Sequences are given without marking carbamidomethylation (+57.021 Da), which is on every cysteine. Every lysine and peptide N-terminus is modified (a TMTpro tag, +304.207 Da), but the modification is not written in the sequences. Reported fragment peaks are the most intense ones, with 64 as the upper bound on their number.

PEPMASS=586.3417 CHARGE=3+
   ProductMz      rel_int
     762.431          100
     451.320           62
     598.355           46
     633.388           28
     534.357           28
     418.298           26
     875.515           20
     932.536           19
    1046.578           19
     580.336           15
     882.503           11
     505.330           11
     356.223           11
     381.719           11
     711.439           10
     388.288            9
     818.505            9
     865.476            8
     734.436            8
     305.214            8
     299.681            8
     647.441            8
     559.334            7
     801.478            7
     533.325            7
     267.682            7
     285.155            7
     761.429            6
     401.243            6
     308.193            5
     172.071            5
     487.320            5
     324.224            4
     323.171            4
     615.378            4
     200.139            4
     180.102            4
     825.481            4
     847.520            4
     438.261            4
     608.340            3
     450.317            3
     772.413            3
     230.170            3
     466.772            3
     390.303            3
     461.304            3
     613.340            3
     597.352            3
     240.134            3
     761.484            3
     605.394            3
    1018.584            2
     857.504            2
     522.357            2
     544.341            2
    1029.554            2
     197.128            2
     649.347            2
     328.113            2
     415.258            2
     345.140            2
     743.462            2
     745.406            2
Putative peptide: ISQEIGNLM(+15.99)K [high]
Molecular formula: C64[13C]14H135N15[15N]4O23S; Theoretical neutral mass: 1756.0050 Da; Mass error: -1.0 ppm; Backbone bonds with an ion: 9 of 9; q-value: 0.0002; Precursor neutral mass: 1756.003 Da; Order taken from the database: none
Identified fragments:
762.431 b4
451.320 y1
598.355 y2
633.388 b3
534.357 y2-CH4SO
418.298 b1
875.515 b5
932.536 b6
1046.578 b7
580.336 precursor-H2O 3+
882.503 y5
505.330 b2
356.223 y3 2+
711.439 y3
818.505 y5-CH4SO
865.476 y5-NH3
734.436 a4
305.214 intact tag
299.681 y2 2+
647.441 y3-CH4SO
267.682 y2-CH4SO 2+
285.155 IGN internal
172.071 GN internal
487.320 b2-H2O
324.224 y3-CH4SO 2+
615.378 b3-H2O
825.481 y4
847.520 a5
390.303 a1
761.484 y4-CH4SO
605.394 a3
1018.584 a7
857.504 b5-H2O
1029.554 b7-NH3
345.140 SQE internal
745.406 b4-NH3

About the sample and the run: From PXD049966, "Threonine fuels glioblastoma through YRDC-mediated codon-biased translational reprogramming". Species of origin: Homo sapiens. Sample conditions: strain: GSC456; material: glioblastoma stem cells; health: glioblastoma; fraction: 04. The enzyme used for digestion was trypsin. Peptides were fragmented with HCD and the spectra were recorded on Orbitrap Fusion Lumos.